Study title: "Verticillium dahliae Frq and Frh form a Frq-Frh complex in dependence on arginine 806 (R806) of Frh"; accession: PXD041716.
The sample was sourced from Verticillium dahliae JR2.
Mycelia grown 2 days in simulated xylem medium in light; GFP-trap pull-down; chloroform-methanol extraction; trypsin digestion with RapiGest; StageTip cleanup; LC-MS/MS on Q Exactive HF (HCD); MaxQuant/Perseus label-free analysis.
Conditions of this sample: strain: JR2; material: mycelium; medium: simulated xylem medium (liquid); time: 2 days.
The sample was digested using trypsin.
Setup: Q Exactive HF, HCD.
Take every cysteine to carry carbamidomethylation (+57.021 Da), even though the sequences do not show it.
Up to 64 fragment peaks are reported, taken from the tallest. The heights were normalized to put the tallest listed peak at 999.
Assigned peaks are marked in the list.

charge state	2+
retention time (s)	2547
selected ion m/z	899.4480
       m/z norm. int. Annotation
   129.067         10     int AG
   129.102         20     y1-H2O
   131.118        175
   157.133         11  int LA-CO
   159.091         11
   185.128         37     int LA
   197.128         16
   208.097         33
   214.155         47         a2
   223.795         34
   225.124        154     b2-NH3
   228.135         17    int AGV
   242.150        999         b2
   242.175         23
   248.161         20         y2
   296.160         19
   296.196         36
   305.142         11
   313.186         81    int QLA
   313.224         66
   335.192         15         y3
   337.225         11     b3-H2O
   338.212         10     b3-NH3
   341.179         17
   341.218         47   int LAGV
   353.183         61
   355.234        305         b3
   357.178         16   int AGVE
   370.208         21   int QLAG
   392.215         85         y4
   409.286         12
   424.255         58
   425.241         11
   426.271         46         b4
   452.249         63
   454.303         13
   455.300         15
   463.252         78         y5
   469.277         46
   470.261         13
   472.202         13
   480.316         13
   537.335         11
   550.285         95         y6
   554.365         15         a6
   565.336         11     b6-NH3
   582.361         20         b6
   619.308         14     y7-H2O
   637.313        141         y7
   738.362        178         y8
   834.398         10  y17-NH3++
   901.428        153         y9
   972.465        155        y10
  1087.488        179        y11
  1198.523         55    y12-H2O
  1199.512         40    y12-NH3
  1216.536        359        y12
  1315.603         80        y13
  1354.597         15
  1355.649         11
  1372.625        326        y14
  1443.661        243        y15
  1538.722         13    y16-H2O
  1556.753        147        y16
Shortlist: {"LQLAGVEDAYTSSAGSTK": "secure, 99%"}
Chemical formula: C76H124N20O30
Matched intensity: 84%
Bond coverage: 15 of 17
Taxon: Verticillium dahliae
Cleavage: one end was not made by the enzyme